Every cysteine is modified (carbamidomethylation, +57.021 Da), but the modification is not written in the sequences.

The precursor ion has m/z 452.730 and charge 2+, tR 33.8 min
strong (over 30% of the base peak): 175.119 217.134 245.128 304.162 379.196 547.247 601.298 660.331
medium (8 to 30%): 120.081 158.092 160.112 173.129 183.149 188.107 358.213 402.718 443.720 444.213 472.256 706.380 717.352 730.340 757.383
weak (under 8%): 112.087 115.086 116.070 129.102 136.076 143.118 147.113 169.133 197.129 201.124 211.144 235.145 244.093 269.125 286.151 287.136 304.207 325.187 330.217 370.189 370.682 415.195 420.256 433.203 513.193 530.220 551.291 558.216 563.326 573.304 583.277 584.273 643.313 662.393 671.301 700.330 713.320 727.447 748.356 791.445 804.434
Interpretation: MIIDQER (fair)
Assignments:
m/z 304.162: y2
m/z 660.331: y5
m/z 217.134: a2
m/z 175.119: y1
m/z 245.128: b2
m/z 547.247: y4
m/z 601.298: b5
m/z 358.213: b3
m/z 444.213: precursor-NH3++
m/z 730.340: b6
m/z 158.092: y1-NH3
m/z 443.720: precursor-H2O++
m/z 573.304: a5
m/z 643.313: y5-NH3
m/z 112.087: R-NH3 immonium
m/z 330.217: a3
m/z 530.220: y4-NH3
m/z 584.273: b5-NH3
m/z 713.320: b6-NH3
m/z 287.136: y2-NH3
m/z 244.093: internal DQ
m/z 286.151: y2-H2O
m/z 415.195: y3-NH3

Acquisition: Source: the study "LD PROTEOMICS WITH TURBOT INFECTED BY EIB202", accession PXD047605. Sample organism: Scophthalmus maximus. The sample: material: liver lipid droplets; time: 48 hours post-injection; treatment: PBS injection (control). Protease for the digest: trypsin. Instrument used: Q Exactive HF. Fragmentation used: HCD.